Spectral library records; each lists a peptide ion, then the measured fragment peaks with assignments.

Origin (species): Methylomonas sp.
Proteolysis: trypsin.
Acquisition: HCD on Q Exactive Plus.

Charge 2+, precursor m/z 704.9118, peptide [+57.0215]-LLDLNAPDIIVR
-----
101.072:16
102.055:11
110.072:32
120.081:34
125.063:13
125.073:16
129.102:35
130.086:13
136.076:27
143.118:1000 "a1"
143.127:18
144.123:42 "a1 13C"
147.113:17
158.092:18 "y1-NH3"
159.092:10
173.128:12
175.119:126 "y1"
183.112:13
183.186:11
186.087:13 "internal-NA"
199.181:19
201.123:30 "internal-LD-CO"
211.180:55
213.087:24 "internal-PD"
214.119:13
228.134:20 "internal-LN"
229.118:27 "internal-LD"
239.175:28
242.150:11
256.181:11
256.202:602 "a2"
257.163:19 "y2-NH3"
274.187:31 "y2"
284.197:82 "b2"
298.177:13
299.171:12 "internal-LNA"
326.172:43 "internal-PDI"
343.161:24 "internal-DLN"
354.202:81
387.272:35 "y3"
399.224:243 "b3"
414.198:28 "internal-DLNA"
439.256:22 "internal-PDII"
463.256:15
500.355:206 "y4"
512.309:11 "b4"
538.323:12 "internal-PDIIV"
598.359:13 "y5-NH3"
615.387:13 "y5"
626.358:12
695.409:19 "y6-NH3"
697.385:21 "b6"
712.435:223 "y6"
783.473:155 "y7"
880.493:35 "y8-NH3"
897.516:245 "y8"
908.482:16
993.577:16 "y9-NH3"
1010.601:167 "y9"
1108.602:39 "y10-NH3"
1125.626:434 "y10"
1238.710:103 "y11"
1248.689:10
1249.694:11
-----
Chance of being right: 0.85